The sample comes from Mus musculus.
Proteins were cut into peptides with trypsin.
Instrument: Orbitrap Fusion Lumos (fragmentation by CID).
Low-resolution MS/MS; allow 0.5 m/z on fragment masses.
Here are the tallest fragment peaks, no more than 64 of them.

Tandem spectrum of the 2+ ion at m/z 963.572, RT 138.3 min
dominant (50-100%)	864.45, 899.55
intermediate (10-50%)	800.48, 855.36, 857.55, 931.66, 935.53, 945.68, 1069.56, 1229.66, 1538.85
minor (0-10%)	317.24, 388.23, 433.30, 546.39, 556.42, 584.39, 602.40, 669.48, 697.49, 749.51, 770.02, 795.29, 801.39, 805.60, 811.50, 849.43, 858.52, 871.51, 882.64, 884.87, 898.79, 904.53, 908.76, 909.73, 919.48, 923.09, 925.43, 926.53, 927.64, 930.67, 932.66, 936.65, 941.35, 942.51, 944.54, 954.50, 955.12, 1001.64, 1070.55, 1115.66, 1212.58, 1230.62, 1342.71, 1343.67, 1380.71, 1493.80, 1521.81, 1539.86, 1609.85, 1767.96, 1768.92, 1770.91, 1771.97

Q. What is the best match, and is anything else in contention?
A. (tmt)-SAPVINNGSPTILGK(tmt), very strong, 99%

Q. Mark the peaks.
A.
y6 857.55
y13 1538.85
y10 1229.66
b9 1069.56
y3 546.39
y11 1342.71
b4 584.39
b5 697.49
y8 1001.64
y2 433.30
y9 1115.66
b2 388.23
b12 1380.71
b7 925.43
y13 M+1 1539.86
b13 1493.80
y10 M+1 1230.62
y7-NH3 927.64
b6 811.50
y7 944.54
a4 556.42
y6 M+1 858.52
y13++ 770.02
b9 M+1 1070.55
y14 1609.85
y10-NH3 1212.58
b1 317.24
y14++ 805.60
y13-NH3 1521.81
y11 M+1 1343.67
a5 669.48